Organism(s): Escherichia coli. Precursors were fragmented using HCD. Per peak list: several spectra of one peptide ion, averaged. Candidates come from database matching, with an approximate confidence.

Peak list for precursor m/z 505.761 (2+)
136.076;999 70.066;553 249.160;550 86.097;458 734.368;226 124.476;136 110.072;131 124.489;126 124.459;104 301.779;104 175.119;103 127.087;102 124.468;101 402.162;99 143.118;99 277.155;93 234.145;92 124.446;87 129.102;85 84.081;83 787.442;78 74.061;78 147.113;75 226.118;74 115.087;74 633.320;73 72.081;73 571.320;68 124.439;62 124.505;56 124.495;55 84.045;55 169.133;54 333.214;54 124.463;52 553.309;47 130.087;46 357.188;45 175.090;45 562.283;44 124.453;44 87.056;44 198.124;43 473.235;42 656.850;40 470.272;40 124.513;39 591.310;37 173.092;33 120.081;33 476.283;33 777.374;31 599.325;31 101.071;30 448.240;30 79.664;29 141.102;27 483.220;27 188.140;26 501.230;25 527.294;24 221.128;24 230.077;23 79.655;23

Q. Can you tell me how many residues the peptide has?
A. 9 residues long.

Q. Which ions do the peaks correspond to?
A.
147.113 → y1 +K
234.145 → y2 +S
333.214 → y3 +V
448.240 → y4 +D
562.283 → y5 +N
633.320 → y6 +A
734.368 → y7 +T
277.155 → b2 +YL
777.374 → b7
129.102 → y1-H2O
130.087 → y1-NH3
249.160 → a2
173.092 → internal TA
230.077 → internal ND
402.162 → internal TAND
72.081 → imm V
74.061 → imm T
84.081 → imm K-NH3
86.097 → imm L/I
87.056 → imm N
136.076 → imm Y

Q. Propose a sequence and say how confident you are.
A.
  YLTANDVSK - 99%

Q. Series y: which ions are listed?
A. y1, y2, y3, y4, y5, y6 and y7.

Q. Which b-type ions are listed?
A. b2 and b7.

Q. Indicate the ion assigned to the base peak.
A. The ion at m/z 136.076 is imm Y, corresponding to the immonium ion of tyrosine.